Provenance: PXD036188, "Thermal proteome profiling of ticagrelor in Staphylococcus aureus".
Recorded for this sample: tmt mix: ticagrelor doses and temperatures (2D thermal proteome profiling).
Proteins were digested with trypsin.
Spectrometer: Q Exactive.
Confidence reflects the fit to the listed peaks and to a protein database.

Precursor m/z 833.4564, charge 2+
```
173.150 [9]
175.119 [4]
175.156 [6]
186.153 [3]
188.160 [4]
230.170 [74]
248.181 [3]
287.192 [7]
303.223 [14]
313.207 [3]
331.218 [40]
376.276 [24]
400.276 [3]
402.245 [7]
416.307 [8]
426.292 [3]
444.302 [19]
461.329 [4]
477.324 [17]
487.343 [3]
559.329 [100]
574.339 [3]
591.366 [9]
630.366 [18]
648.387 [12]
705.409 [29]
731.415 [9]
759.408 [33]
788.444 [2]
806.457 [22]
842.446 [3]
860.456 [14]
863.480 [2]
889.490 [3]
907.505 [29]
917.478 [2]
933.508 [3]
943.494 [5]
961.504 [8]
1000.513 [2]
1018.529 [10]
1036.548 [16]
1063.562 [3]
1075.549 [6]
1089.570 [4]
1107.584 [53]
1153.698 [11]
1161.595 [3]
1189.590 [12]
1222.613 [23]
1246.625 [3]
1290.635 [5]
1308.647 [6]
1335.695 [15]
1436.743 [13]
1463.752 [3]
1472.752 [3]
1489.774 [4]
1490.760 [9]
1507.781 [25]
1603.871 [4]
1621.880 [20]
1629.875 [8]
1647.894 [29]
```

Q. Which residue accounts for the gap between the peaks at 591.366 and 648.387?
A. The gap amounts to 57.021; the matching residue is glycine (G) at residue mass 57.021.

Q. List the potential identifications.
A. {"[TMT6plex]-TIDAETTGGNTK[TMT6plex]": "99%"}

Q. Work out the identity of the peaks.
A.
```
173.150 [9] ?
175.119 [4] ?
175.156 [6] ?
186.153 [3] ?
188.160 [4] ?
230.170 [74] whole tag
248.181 [3] ?
287.192 [7] ?
303.223 [14] a1
313.207 [3] ?
331.218 [40] b1
376.276 [24] y1
400.276 [3] ?
402.245 [7] ?
416.307 [8] a2
426.292 [3] b2-18
444.302 [19] b2
461.329 [4] ?
477.324 [17] y2
487.343 [3] ?
559.329 [100] b3
574.339 [3] y3-17
591.366 [9] y3
630.366 [18] b4
648.387 [12] y4
705.409 [29] y5
731.415 [9] a5
759.408 [33] b5
788.444 [2] y6-18
806.457 [22] y6
842.446 [3] b6-18
860.456 [14] b6
863.480 [2] ?
889.490 [3] y7-18
907.505 [29] y7
917.478 [2] ?
933.508 [3] a7
943.494 [5] b7-18
961.504 [8] b7
1000.513 [2] b8-18
1018.529 [10] b8
1036.548 [16] y8
1063.562 [3] ?
1075.549 [6] b9
1089.570 [4] y9-18
1107.584 [53] y9
1153.698 [11] ?
1161.595 [3] a10
1189.590 [12] b10
1222.613 [23] y10
1246.625 [3] ?
1290.635 [5] b11
1308.647 [6] ?
1335.695 [15] y11
1436.743 [13] ?
1463.752 [3] ?
1472.752 [3] ?
1489.774 [4] ?
1490.760 [9] ?
1507.781 [25] ?
1603.871 [4] ?
1621.880 [20] ?
1629.875 [8] ?
1647.894 [29] ?
```